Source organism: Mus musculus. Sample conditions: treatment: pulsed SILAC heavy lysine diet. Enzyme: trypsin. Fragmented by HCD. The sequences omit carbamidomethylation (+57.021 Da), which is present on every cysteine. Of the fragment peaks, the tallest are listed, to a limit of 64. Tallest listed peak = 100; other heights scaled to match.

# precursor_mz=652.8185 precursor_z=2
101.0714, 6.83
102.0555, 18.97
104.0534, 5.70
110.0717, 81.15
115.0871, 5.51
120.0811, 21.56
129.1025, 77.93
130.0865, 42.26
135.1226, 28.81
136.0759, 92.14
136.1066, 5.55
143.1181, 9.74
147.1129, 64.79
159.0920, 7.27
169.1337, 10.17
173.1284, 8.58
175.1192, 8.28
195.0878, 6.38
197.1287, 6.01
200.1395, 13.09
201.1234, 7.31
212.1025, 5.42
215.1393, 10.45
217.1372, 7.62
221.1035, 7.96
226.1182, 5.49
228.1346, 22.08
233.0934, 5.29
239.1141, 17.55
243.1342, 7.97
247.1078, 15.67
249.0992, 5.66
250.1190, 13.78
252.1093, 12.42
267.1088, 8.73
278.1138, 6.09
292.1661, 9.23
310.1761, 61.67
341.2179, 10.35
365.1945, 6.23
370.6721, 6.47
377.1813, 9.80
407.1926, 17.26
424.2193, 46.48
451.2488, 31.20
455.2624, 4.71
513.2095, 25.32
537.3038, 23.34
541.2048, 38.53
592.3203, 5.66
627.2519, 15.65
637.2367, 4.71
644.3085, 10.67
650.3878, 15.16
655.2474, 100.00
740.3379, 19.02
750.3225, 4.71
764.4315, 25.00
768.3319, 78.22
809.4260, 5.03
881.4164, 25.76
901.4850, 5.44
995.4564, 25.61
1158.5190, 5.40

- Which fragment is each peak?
  Imm-Q 101.0714
Imm-E 102.0555
Imm-H 110.0717
y1-H2O 129.1025
y1-NH3 130.0865
Imm-Y 136.0759
y1 147.1129
NI-CO internal 200.1395
NI internal 228.1346
EH-CO internal 239.1141
a2 247.1078
EH-H2O internal 249.0992
NY-CO internal 250.1190
HN internal 252.1093
EH internal 267.1088
NY internal 278.1138
y2-H2O 292.1661
y2 310.1761
NII internal 341.2179
HNI internal 365.1945
y3-NH3 407.1926
y3 424.2193
y7++ 451.2488
NIIN internal 455.2624
a4 513.2095
y4 537.3038
b4 541.2048
a5 627.2519
b5-H2O 637.2367
parent-NH3++ 644.3085
y5 650.3878
b5 655.2474
a6 740.3379
b6-H2O 750.3225
y6 764.4315
b6 768.3319
b7 881.4164
y7 901.4850
b8 995.4564
b9 1158.5190

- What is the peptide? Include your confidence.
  {"(-17.03)-QYEHNIINYK": "99%"}